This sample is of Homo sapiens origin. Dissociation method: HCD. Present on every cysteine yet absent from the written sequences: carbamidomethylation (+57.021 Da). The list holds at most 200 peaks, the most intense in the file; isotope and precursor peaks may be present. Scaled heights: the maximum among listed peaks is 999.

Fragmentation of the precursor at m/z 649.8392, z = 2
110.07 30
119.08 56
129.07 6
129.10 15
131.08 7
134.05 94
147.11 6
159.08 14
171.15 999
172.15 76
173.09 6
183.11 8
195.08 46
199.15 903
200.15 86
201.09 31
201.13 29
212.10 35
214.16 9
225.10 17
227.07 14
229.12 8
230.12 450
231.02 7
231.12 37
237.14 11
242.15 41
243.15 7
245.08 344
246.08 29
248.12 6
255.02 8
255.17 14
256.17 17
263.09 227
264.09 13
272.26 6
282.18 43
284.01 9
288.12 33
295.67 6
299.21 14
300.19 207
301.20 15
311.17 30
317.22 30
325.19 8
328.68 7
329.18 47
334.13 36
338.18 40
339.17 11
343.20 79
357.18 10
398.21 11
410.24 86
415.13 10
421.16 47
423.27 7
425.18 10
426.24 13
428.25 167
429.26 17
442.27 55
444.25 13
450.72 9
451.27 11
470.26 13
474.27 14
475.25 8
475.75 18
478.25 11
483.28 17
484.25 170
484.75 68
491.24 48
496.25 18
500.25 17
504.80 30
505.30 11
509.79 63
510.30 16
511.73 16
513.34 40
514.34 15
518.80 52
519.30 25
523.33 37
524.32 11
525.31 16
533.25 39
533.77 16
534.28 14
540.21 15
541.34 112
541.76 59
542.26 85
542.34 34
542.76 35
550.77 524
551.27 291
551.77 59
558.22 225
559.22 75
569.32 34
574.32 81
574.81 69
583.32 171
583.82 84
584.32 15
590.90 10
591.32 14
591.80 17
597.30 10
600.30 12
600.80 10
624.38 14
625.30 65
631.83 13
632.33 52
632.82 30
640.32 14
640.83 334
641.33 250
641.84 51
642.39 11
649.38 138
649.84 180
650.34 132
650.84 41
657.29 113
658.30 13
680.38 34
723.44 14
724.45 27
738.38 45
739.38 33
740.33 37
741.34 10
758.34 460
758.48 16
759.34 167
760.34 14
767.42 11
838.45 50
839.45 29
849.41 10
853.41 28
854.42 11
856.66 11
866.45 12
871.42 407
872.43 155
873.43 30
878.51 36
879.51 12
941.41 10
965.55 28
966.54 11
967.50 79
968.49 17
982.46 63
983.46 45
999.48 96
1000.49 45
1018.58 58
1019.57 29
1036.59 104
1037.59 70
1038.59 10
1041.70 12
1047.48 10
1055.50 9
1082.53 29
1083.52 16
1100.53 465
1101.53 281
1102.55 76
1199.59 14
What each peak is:
- immonium H, 110.07
- internal SA-CO, 131.08
- y1, 134.05
- internal SA, 159.08
- a2, 171.15
- a2 iso1, 172.15
- internal AE-CO, 173.09
- internal VT-H2O, 183.11
- b2, 199.15
- b2 iso1, 200.15
- internal AE, 201.09
- internal VT, 201.13
- internal TQ-H2O, 212.10
- internal QI-CO, 214.16
- internal HS, 225.10
- internal TQ, 230.12
- internal TQ iso1, 231.12
- internal VH, 237.14
- internal QI, 242.15
- internal QI iso1, 243.15
- y2-H2O, 245.08
- y2-H2O iso1, 246.08
- y2, 263.09
- y2 iso1, 264.09
- b3-H2O, 282.18
- internal SAE, 288.12
- b3, 300.19
- b3 iso1, 301.20
- internal VTQ-H2O, 311.17
- internal TQI-H2O, 325.19
- internal VTQ, 329.18
- y3, 334.13
- internal TVH, 338.18
- internal TQI, 343.20
- b4-H2O, 410.24
- y4, 421.16
- b4, 428.25
- b4 iso1, 429.26
- internal VTQI, 442.27
- internal TQIT, 444.25
- internal ITVH, 451.27
- b9-H2O++, 474.27
- b9++, 483.28
- y9-H2O++, 491.24
- y9++, 500.25
- b10-H2O++, 509.79
- a5, 513.34
- b10++, 518.80
- b10++ iso1, 519.30
- b5-H2O, 523.33
- b5-NH3, 524.32
- y5-H2O, 540.21
- b5, 541.34
- y10-H2O++, 541.76
- y10-NH3++, 542.26
- b5 iso1, 542.34
- y10-NH3++ iso1, 542.76
- y10++, 550.77
- y10++ iso1, 551.27
- y10++ iso2, 551.77
- y5, 558.22
- y5 iso1, 559.22
- b11-H2O++, 574.32
- b11-H2O++ iso1, 574.81
- b11++, 583.32
- b11++ iso1, 583.82
- b11++ iso2, 584.32
- y11++, 600.30
- y11++ iso1, 600.80
- b6-H2O, 624.38
- precursor-H2O++, 640.83
- precursor-H2O++ iso1, 641.33
- precursor-H2O++ iso2, 641.84
- b6, 642.39
- y6, 657.29
- y6 iso1, 658.30
- b7-H2O, 723.44
- y7-H2O, 740.33
- y7-H2O iso1, 741.34
- y7, 758.34
- y7 iso1, 759.34
- y7 iso2, 760.34
- y8-H2O, 853.41
- y8-H2O iso1, 854.42
- y8, 871.42
- y8 iso1, 872.43
- y8 iso2, 873.43
- b8, 878.51
- b8 iso1, 879.51
- b9, 965.55
- y9-NH3, 982.46
- y9, 999.48
- y9 iso1, 1000.49
- b10-H2O, 1018.58
- b10-H2O iso1, 1019.57
- b10, 1036.59
- b10 iso1, 1037.59
- b10 iso2, 1038.59
- y10-H2O, 1082.53
- y10, 1100.53
- y10 iso1, 1101.53
- y11, 1199.59
Rank 1: VVTQITVHSAED
How sure: 0.99
Chemical formula: C55H91N15O21
Precursor error: +9.6 ppm
Share of listed intensity explained: 83%
Bonds covered: 11 of 11
Protein: Calpain-6 (CAPN6, Q9Y6Q1)
Residues: 516-527
Protein's organism: Homo sapiens
Measured neutral mass: 1297.664 Da
Stretches of unproven order: none